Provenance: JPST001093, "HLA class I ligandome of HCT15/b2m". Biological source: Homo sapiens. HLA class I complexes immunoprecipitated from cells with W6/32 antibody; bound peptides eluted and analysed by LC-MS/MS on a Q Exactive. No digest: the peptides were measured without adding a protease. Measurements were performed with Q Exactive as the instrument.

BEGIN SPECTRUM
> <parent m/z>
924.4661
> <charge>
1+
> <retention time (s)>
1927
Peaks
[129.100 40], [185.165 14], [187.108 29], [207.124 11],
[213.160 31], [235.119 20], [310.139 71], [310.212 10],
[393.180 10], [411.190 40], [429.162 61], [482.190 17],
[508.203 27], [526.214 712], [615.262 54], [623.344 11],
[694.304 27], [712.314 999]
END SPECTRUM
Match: VLPPDTDPA
Confidence: secure
Modified residues: none
Precursor mass error: -1.3 ppm
Explained intensity: 94%
Source protein: Nicotinate phosphoribosyltransferase (NAPRT, Q6XQN6)
Location: 83-91
Species: Homo sapiens
Observed mass: 923.459 Da
Order not shown by the fragments: V1-L2, P4-T6, P8-A9
Peak assignments: {"y2 +PA": 187.11, "y6": 615.26, "y7 +P": 712.31, "b2 +VL": 213.16, "b3 +P": 310.21, "b6 +PDT": 623.34, "y7-H2O": 694.30, "a2": 185.17, "int(PPD)": 310.14, "int(PPDT)": 411.19, "int(PDTD)": 429.16, "int(PPDTD)": 526.21}